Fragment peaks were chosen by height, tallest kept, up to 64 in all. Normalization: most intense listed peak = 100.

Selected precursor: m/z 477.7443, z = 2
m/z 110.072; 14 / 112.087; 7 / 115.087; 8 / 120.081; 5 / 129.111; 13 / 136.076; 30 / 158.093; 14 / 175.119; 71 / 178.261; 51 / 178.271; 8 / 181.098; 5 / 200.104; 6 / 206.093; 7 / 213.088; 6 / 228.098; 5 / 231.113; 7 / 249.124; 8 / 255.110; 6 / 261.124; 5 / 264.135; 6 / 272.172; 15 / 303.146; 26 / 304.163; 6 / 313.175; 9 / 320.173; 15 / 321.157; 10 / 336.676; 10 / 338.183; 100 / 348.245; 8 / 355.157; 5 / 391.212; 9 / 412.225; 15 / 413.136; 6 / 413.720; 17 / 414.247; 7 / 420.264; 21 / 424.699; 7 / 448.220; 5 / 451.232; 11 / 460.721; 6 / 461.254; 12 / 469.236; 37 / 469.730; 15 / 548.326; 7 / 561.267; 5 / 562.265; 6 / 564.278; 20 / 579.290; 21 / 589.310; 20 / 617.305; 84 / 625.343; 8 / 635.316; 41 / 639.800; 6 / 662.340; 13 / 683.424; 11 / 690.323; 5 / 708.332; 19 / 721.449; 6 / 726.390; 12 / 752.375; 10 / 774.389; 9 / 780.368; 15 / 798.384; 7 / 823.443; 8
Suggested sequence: YRAPEYR (more likely than not, 75%) or another sequence or form (less likely, 25%)
Precursor neutral mass: 953.474 Da
Peak assignments:
112.087 → imm(R-NH3)
136.076 → imm(Y)
158.093 → y1-NH3
175.119 → y1
303.146 → b2-NH3
320.173 → b2
321.157 → y2-NH3
338.183 → y2
391.212 → b3
469.236 → p-NH3++
564.278 → y4
589.310 → a5
617.305 → b5
635.316 → y5
752.375 → a6
774.389 → y6-NH3
780.368 → b6

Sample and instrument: Origin (species): Rhizobium etli CFN 42. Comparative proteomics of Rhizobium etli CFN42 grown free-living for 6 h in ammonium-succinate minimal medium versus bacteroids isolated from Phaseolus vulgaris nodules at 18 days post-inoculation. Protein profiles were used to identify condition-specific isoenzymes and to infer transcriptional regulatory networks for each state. The sample: strain: CFN42; material: free-living cells; setting: free-living culture; time: 6 h growth; medium: minimal medium with ammonium chloride and succinate. Proteolytic enzyme: trypsin. Instrument and fragmentation method: LTQ, HCD.